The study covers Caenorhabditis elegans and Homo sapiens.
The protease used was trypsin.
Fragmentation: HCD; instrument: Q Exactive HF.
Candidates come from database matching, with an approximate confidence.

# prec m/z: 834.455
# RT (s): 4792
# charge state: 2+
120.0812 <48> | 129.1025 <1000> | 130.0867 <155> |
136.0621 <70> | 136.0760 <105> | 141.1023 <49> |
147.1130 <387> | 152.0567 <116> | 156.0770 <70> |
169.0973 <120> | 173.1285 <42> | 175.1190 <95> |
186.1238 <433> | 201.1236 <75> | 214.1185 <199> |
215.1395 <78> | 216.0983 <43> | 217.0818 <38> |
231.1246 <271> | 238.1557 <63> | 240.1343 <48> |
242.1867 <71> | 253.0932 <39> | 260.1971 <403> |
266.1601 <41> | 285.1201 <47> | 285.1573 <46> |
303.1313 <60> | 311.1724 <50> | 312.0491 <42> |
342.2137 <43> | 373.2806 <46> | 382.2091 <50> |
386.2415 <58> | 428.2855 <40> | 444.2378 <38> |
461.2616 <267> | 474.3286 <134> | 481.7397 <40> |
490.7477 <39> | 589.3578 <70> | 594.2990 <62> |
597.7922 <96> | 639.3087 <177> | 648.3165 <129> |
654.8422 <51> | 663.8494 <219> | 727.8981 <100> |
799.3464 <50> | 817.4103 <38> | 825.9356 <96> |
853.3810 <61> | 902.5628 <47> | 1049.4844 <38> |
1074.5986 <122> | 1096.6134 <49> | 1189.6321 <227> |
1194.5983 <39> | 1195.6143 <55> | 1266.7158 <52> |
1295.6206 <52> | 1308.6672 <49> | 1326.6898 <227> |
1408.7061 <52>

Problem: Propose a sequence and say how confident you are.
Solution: NVKHN(+0.98)GDLTVDTIIK
Posterior probability: 99%

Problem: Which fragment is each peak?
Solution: 129.1025 = y1-H2O; 130.0867 = y1-NH3; 147.1130 = y1; 173.1285 = TV-CO internal; 186.1238 = a2; 201.1236 = TV internal; 214.1185 = b2; 215.1395 = LT internal; 217.0818 = DT internal; 242.1867 = y2-H2O; 253.0932 = HN(+0.98) internal; 260.1971 = y2; 266.1601 = KH internal; 342.2137 = b3; 373.2806 = y3; 461.2616 = b4-H2O; 474.3286 = y4; 481.7397 = b9-H2O^2; 490.7477 = b9^2; 589.3578 = y5; 594.2990 = b5; 597.7922 = b11^2; 639.3087 = b12-H2O^2; 648.3165 = b12^2; 654.8422 = y12-H2O^2; 663.8494 = y12^2; 727.8981 = y13^2; 825.9356 = precursor-NH3^2; 902.5628 = y8; 1074.5986 = y10; 1189.6321 = y11; 1295.6206 = b12; 1326.6898 = y12; 1408.7061 = b13